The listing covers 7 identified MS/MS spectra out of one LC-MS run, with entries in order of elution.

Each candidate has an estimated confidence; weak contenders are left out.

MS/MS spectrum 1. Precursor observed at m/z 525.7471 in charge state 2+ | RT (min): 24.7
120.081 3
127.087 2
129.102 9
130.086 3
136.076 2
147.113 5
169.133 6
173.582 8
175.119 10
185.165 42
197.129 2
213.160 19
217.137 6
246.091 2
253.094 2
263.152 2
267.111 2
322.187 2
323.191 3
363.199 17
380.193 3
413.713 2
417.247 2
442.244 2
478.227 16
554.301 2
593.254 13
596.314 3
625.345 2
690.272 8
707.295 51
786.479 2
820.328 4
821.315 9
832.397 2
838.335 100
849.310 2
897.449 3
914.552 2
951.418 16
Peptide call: VLMNDDSTR (0.99)
PTMs: none; Error: -1.4 ppm; Organism: Mus musculus
Ions assigned: [(175.119, "y1"), (185.165, "a2"), (213.160, "b2"), (246.091, "int(MN)"), (363.199, "y3"), (478.227, "y4"), (593.254, "y5"), (690.272, "y6-NH3"), (707.295, "y6"), (820.328, "y7-H2O"), (821.315, "y7-NH3"), (838.335, "y7"), (951.418, "y8")]

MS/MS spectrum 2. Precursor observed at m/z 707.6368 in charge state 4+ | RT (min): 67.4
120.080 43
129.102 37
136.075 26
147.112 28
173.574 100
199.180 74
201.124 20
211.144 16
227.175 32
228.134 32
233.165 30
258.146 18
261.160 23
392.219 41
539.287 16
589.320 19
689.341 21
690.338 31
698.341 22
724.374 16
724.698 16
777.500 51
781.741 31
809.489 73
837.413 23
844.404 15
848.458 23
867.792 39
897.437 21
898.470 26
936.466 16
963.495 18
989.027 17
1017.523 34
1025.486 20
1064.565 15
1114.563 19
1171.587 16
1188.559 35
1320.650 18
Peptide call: LLFILGHGPLTSEQKEKFAELAEEK (0.90)
PTMs: none; Error: +0.5 ppm; Organism: Mus musculus
Ions assigned: [(120.080, "imm F"), (129.102, "y1-H2O"), (147.112, "y1"), (199.180, "a2"), (227.175, "b2"), (258.146, "y2-H2O"), (589.320, "y5"), (724.374, "y19(3+)"), (867.792, "y23(3+)"), (936.466, "y8"), (1017.523, "y18(2+)"), (1064.565, "y9"), (1114.563, "y20(2+)")]

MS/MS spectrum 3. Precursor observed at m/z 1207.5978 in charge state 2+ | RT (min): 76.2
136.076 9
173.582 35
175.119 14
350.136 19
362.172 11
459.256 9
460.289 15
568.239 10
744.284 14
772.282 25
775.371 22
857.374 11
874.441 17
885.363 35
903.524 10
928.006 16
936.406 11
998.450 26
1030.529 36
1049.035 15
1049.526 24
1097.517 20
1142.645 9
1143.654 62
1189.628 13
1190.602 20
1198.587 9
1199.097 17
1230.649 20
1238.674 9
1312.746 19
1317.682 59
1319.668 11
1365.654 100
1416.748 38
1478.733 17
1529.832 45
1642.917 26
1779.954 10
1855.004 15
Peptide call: STEPC[Methylthio]AHLLVSSIGVVGTAEQNR (0.99)
PTMs: methylthio (MMTS) blocking on C5; Error: +3.3 ppm
Ions assigned: [(175.119, "y1"), (568.239, "int(PC[Methylthio]AHL)"), (744.284, "a7"), (772.282, "b7"), (775.371, "y7"), (874.441, "y8"), (885.363, "b8"), (998.450, "b9"), (1030.529, "y10"), (1049.035, "y20(2+)"), (1097.517, "b10"), (1198.587, "precursor-H2O(2+)"), (1199.097, "precursor-H2O(2+) isotope"), (1230.649, "y12"), (1317.682, "y13"), (1416.748, "y14"), (1529.832, "y15"), (1642.917, "y16")]

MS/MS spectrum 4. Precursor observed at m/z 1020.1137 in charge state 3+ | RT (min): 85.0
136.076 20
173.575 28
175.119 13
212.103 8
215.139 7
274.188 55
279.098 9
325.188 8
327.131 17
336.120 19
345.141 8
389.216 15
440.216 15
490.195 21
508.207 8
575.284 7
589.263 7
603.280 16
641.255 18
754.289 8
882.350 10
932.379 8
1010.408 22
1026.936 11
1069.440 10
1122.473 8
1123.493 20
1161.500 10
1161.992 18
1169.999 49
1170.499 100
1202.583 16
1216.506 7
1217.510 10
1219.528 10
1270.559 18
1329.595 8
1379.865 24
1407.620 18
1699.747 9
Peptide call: YDGATIVPGDQGADYQHFIQQC[Methylthio]TDDVR (0.99)
PTMs: methylthio (MMTS) blocking on C22; Error: -1.3 ppm; Organism: Mus musculus
Ions assigned: [(136.076, "imm Y"), (175.119, "y1"), (215.139, "int(TI)"), (274.188, "y2"), (279.098, "b2"), (336.120, "b3"), (345.141, "int(DGAT)"), (389.216, "y3"), (490.195, "b5-H2O"), (508.207, "b5"), (603.280, "b6-H2O"), (754.289, "y6"), (882.350, "y7"), (1010.408, "y8"), (1026.936, "y17-NH3(2+)"), (1123.493, "y9"), (1161.500, "y20-NH3(2+)"), (1161.992, "y20-NH3(2+) isotope"), (1169.999, "y20(2+)"), (1170.499, "y20(2+) isotope"), (1219.528, "y21(2+)"), (1270.559, "y10"), (1407.620, "y11")]

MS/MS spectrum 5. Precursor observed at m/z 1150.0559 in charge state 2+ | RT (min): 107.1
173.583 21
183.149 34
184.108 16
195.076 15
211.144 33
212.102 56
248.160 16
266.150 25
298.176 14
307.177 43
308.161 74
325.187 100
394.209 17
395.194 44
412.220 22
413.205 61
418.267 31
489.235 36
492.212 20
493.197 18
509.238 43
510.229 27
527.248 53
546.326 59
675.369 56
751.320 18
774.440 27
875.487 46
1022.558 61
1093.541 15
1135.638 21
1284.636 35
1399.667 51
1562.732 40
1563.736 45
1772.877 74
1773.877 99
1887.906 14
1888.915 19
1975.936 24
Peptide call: NPLSDPLYDC[Methylthio]IFTVEGAGLTK (0.99)
PTMs: methylthio (MMTS) blocking on C10; Error: +2.6 ppm; Organism: Mus musculus
Ions assigned: [(183.149, "int(PL-CO)"), (184.108, "a2"), (195.076, "b2-NH3"), (211.144, "int(PL)"), (212.102, "b2"), (248.160, "y2"), (298.176, "int(PLS)"), (307.177, "b3-H2O"), (308.161, "b3-NH3"), (325.187, "b3"), (394.209, "b4-H2O"), (395.194, "b4-NH3"), (412.220, "b4"), (413.205, "int(PLSD)"), (418.267, "y4"), (489.235, "int(DPLY)"), (509.238, "b5-H2O"), (510.229, "b5-NH3"), (527.248, "b5"), (546.326, "y6"), (675.369, "y7"), (751.320, "int(PLYDC[Methylthio]I)"), (774.440, "y8"), (875.487, "y9"), (1022.558, "y10"), (1135.638, "y11"), (1284.636, "y12"), (1399.667, "y13"), (1562.732, "y14"), (1563.736, "y14 isotope"), (1772.877, "y16"), (1773.877, "y16 isotope"), (1887.906, "y17"), (1888.915, "y17 isotope")]

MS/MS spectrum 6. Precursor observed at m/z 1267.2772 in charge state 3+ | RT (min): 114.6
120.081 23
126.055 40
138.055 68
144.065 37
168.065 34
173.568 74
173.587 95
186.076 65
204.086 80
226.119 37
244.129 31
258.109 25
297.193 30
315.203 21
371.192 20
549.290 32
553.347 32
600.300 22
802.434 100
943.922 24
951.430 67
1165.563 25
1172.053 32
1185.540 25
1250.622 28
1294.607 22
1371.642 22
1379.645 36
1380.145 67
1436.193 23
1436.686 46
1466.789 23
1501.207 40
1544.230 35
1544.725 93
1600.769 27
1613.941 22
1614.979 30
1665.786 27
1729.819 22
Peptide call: VGSVQELSELSETVLETLHDAMHETLC[Methylthio]PGVTDVSK (0.90)
PTMs: methylthio (MMTS) blocking on C27; Error: +2.5 ppm; Organism: Mus musculus
Ions assigned: [(226.119, "b3-H2O"), (244.129, "b3"), (315.203, "y3-H2O"), (371.192, "int(QEL)"), (549.290, "y5"), (600.300, "b6"), (802.434, "y8"), (951.430, "y9"), (1165.563, "y11"), (1294.607, "y12"), (1379.645, "y25(2+)"), (1380.145, "y25(2+) isotope"), (1436.193, "y26(2+)"), (1436.686, "y26(2+) isotope"), (1544.230, "y28(2+)"), (1544.725, "y28(2+) isotope"), (1600.769, "y29(2+)")]

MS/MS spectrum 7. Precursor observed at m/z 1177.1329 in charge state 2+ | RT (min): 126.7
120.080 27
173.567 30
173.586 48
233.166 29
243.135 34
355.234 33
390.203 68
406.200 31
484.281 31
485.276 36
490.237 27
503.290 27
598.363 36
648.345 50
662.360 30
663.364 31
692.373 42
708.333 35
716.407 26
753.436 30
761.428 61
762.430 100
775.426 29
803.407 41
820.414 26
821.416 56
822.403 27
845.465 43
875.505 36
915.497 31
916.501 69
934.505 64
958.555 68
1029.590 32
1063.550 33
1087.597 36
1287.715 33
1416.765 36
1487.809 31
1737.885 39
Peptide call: LFELLSYAESIEEQLNTLLK (0.90)
PTMs: none; Error: +2.0 ppm; Organism: Mus musculus
Ions assigned: [(120.080, "imm F"), (233.166, "a2"), (390.203, "b3"), (485.276, "b4-H2O"), (503.290, "b4"), (598.363, "b5-H2O"), (958.555, "y8"), (1087.597, "y9"), (1287.715, "y11"), (1416.765, "y12"), (1487.809, "y13"), (1737.885, "y15")]

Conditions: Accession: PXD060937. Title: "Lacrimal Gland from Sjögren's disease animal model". The sample derives from Mus musculus. The sample: material: lacrimal gland; strain: NOR/LtJ (NOD-derived); health: Sjögren's disease model (dry eye); time: 38 weeks of age; extract: urea lysate, S-Trap tryptic digest. The proteins underwent trypsin digestion. MS2 spectra: HCD, acquired on Orbitrap Fusion ETD.